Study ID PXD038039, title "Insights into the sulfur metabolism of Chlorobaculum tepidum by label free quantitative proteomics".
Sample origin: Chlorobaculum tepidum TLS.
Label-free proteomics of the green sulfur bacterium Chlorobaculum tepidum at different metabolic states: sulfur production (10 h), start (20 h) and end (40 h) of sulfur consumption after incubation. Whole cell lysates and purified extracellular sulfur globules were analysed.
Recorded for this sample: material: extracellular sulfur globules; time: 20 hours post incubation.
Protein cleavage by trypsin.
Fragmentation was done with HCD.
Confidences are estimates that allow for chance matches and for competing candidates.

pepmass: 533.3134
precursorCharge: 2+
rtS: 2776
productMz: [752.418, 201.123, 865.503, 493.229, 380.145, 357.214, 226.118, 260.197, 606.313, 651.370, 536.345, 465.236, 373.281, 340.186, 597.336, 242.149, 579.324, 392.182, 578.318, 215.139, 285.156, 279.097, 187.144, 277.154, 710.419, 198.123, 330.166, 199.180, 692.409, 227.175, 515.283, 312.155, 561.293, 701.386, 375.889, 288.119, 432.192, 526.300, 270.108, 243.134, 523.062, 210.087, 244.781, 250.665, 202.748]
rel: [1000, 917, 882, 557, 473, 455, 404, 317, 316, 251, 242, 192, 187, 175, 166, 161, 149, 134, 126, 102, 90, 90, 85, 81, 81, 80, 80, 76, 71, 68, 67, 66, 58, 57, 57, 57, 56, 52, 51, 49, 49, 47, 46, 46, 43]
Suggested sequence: SLITDYLIK [0.99]
Modifications: none; Calculated monoisotopic mass: 1064.6118 Da; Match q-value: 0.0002; Residues whose order the peaks leave open: S1-L2, I8-K9
Peak identities: 187.144 -> internal IT-CO | 199.180 -> internal LI-CO | 201.123 -> b2 | 215.139 -> internal IT | 227.175 -> internal LI | 260.197 -> y2 | 277.154 -> internal YL | 279.097 -> internal DY | 312.155 -> internal ITD-H2O | 330.166 -> internal ITD | 373.281 -> y3 | 380.145 -> internal TDY | 392.182 -> internal DYL | 493.229 -> internal ITDY | 536.345 -> y4 | 651.370 -> y5 | 752.418 -> y6 | 865.503 -> y7
Apparently also in the isolation window: LAGAGVQIPQI, 2+, precursor 533.82. Ions: 242.149 -> b3 | 357.214 -> y3 | 597.336 -> b7 | 710.419 -> b8